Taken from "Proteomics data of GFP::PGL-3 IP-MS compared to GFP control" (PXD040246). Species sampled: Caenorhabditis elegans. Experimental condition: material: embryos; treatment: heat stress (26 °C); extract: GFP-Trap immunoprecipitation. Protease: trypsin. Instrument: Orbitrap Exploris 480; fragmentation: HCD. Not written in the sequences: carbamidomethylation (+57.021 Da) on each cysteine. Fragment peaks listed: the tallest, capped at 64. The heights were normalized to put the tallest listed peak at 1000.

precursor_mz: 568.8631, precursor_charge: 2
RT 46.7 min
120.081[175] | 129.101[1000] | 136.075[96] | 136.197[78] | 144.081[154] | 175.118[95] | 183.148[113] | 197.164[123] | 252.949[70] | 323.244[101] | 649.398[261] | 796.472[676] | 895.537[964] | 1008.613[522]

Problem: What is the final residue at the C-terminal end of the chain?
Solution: Arginine (R)

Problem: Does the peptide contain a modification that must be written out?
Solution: Negative.

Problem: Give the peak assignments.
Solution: 175.118 (y1 +R); 649.398 (y5); 796.472 (y6 +F); 895.537 (y7 +V); 1008.613 (y8 +L); 323.244 (b3-H2O); 120.081 (immonium F); 136.075 (immonium Y)

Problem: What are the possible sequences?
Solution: KLVFVYLVR, near certain, 99%

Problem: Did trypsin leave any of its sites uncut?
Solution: The sequence shows 1: after K1.

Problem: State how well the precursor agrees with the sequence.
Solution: The m/z calculates to 568.8632, so the error is -0.1 ppm.

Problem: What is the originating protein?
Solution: AP-3 complex subunit beta (apb-3, O45718), residues 80 to 88.

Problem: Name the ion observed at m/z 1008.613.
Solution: That's y8 at m/z 1008.613, in other words the last 8 residues (LVFVYLVR), charge 1+.